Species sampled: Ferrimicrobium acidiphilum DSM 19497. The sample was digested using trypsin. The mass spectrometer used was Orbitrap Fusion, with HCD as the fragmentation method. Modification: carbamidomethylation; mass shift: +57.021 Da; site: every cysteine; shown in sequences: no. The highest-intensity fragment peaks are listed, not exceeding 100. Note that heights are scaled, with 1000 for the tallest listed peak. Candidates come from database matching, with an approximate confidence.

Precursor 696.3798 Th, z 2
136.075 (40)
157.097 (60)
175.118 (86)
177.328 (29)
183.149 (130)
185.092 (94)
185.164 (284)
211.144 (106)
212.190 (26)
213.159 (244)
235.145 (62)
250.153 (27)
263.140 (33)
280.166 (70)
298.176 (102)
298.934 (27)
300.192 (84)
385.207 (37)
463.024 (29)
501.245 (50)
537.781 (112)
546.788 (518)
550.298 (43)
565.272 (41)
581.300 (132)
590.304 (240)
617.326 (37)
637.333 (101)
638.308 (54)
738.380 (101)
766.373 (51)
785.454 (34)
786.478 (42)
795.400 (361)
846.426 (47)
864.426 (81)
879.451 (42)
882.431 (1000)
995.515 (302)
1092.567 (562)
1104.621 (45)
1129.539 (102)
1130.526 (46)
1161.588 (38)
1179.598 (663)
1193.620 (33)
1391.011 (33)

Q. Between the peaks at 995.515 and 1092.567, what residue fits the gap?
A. They sit 97.052 apart, and that matches proline (P) (residue mass 97.053).

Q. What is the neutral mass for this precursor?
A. 1390.745 Da. Working: subtract the proton mass 1.00728 from the m/z, then multiply by 2.

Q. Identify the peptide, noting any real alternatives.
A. LVSPLSGTSFIDR - 99%

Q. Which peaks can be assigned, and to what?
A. internal-SP-CO 157.097, y1 175.118, internal-PL-CO 183.149, internal-SP 185.092, a2 185.164, internal-PL 211.144, b2 213.159, internal-SPL-H2O 280.166, internal-SPL 298.176, b3 300.192, internal-SPLS 385.207, y10-H2O 2+ 537.781, y10 2+ 546.788, y4 550.298, y11-H2O 2+ 581.300, y11 2+ 590.304, y5 637.333, y6 738.380, y7 795.400, y8-H2O 864.426, y8 882.431, y9 995.515, y10 1092.567, y11-H2O 1161.588, y11 1179.598

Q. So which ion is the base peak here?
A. Peak at m/z 882.431, assigned y8: the last 8 residues (SGTSFIDR), charge 1+.

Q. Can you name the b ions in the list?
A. b2 and b3.